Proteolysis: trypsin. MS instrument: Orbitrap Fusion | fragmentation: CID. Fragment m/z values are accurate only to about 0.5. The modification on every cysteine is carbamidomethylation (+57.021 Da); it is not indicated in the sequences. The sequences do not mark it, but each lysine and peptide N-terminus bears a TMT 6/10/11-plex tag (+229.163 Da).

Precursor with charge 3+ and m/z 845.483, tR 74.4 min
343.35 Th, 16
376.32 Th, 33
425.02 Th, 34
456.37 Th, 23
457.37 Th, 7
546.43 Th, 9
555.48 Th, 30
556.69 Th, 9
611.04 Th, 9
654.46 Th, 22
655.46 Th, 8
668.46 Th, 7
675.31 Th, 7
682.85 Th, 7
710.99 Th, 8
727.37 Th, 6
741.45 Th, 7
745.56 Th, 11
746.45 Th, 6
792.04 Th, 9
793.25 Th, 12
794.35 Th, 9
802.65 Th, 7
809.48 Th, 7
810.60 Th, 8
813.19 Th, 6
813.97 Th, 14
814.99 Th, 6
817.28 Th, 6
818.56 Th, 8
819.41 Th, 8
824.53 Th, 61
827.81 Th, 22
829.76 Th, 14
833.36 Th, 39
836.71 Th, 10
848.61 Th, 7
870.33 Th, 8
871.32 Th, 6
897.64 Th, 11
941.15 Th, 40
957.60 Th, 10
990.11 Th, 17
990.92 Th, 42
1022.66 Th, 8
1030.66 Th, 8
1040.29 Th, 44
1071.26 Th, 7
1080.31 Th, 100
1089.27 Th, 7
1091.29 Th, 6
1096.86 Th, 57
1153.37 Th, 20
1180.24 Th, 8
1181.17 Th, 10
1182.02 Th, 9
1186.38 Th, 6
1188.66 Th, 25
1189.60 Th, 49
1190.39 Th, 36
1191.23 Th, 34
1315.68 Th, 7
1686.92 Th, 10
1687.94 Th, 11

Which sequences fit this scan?
LLVVSESSAAQEQDKDK
How sure: 99%

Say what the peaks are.
343.35,b1
376.32,y1
425.02,y3^2
456.37,b2
457.37,b2 M+1
546.43,y5^2
555.48,b3
611.04,y6^2
654.46,b4
655.46,b4 M+1
741.45,b5
833.36,y11^2
848.61,y3
897.64,y12^2
941.15,y13^2
957.60,b7
990.92,y14^2
1022.66,b15^2
1040.29,y15^2
1071.26,b16-H2O^2
1080.31,b16^2
1096.86,y16^2
1686.92,b14
1687.94,b14 M+1

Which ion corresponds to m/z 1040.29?
The identity of the m/z 1040.29 peak is y15^2: the last 15 residues (VVSESSAAQEQDKDK), charge 2+.

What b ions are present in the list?
b1, b2, b3, b4, b5, b7, b14, b15 and b16.

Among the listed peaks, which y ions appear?
y1, y3, y5, y6, y11, y12, y13, y14, y15 and y16.